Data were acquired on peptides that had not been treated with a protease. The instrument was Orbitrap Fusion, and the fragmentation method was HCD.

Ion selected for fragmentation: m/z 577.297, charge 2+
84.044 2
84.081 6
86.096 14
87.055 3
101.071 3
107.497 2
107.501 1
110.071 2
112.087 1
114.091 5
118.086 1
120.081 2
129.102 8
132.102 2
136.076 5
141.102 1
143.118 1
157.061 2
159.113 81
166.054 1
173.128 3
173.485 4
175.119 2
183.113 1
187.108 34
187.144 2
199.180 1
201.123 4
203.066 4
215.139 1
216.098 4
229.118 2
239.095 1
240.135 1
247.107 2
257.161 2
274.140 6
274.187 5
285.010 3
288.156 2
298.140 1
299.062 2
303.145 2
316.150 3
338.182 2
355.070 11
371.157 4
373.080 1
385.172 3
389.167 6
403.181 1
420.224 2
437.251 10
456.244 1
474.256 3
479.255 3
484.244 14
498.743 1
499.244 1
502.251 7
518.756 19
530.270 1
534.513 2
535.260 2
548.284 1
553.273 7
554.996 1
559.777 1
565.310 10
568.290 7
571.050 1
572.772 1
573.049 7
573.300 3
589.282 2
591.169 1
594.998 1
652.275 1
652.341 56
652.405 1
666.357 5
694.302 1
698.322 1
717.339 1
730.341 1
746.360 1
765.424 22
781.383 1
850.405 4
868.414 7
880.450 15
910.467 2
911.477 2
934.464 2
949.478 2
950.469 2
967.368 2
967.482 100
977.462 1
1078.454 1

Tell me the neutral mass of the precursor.
Multiplying (m/z − 1.00728) by 2 gives a neutral mass of 1152.579 Da.

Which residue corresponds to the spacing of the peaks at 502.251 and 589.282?
The distance between the peaks is 87.031, which fits the residue mass of serine (S), 87.032.

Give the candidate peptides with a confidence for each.
SVSDISQYRV (0.99)

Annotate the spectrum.
y1 at 118.086, y2 at 274.187, y3 at 437.251, y4 at 565.310, y5 at 652.341, y6 at 765.424, y7 at 880.450, y8 at 967.482, y8(2+) at 484.244, b2 at 187.108, b3 at 274.140, b4 at 389.167, b5 at 502.251, b6 at 589.282, b7 at 717.339, b9(2+) at 518.756, y2-NH3 at 257.161, y3-NH3 at 420.224, y4-NH3 at 548.284, y8-H2O at 949.478, b4-H2O at 371.157, a2 at 159.113, a5 at 474.256, precursor-H2O(2+) at 568.290, int. IS-CO at 173.128, int. IS-H2O at 183.113, int. IS at 201.123, int. SD at 203.066, int. SQ at 216.098, int. DI at 229.118, int. SDI-H2O at 298.140, int. SDI at 316.150, int. SDIS at 403.181, int. SQYR at 535.260, imm(Q-NH3) at 84.044, imm(L/I) at 86.096, imm(Q) at 101.071, imm(R-NH3) at 112.087, imm(Y) at 136.076

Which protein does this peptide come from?
Epidermal growth factor receptor kinase substrate 8 (EPS8, Q12929), residues 58 to 67.

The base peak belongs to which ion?
For m/z 967.482, the assignment is y8: the last 8 residues (SDISQYRV), charge 1+.

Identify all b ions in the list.
b2, b3, b4, b5, b6, b7 and b9.